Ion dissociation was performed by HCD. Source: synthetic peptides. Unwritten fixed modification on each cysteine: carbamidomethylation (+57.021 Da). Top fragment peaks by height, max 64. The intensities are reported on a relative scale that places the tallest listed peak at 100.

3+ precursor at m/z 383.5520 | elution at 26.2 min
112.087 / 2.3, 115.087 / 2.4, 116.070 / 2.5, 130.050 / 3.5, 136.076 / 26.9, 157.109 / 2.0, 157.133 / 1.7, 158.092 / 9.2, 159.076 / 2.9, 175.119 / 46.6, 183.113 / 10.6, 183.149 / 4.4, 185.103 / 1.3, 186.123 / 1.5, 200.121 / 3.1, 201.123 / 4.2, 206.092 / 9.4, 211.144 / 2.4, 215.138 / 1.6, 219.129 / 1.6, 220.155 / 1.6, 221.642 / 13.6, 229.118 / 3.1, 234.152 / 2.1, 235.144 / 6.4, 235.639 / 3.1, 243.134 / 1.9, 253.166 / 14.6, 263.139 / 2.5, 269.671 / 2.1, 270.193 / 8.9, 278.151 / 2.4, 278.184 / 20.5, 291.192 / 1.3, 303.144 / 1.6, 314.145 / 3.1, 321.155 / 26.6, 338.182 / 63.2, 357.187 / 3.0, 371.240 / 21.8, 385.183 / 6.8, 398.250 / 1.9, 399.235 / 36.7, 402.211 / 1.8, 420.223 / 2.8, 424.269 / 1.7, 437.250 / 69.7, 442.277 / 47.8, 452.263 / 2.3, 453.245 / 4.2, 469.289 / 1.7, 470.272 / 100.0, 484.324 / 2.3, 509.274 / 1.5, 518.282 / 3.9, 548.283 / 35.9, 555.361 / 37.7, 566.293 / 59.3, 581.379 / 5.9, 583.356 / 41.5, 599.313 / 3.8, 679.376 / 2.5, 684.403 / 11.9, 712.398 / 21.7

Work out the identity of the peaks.
470.272 is b4; 437.250 is y3; 338.182 is y2; 566.293 is y4; 442.277 is a4; 175.119 is y1; 583.356 is b5; 555.361 is a5; 399.235 is b3; 548.283 is y4-18; 136.076 is immonium Y; 321.155 is y2-17; 371.240 is a3; 712.398 is b6; 253.166 is b2-17; 684.403 is a6; 158.092 is y1-17; 270.193 is b2; 235.144 is internal VY-28; 453.245 is b4-17; 201.123 is internal EV-28; 518.282 is y8(2+); 229.118 is internal EV; 200.121 is b3(2+); 235.639 is b4(2+); 357.187 is internal REA; 420.223 is y3-17; 263.139 is internal VY; 679.376 is y5; 112.087 is immonium R-17; 452.263 is b4-18; 157.109 is y1-18; 243.134 is internal LE; 215.138 is internal LE-28; 219.129 is y3(2+); 509.274 is y8-18(2+)

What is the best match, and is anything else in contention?
- IREALEVYR | 99%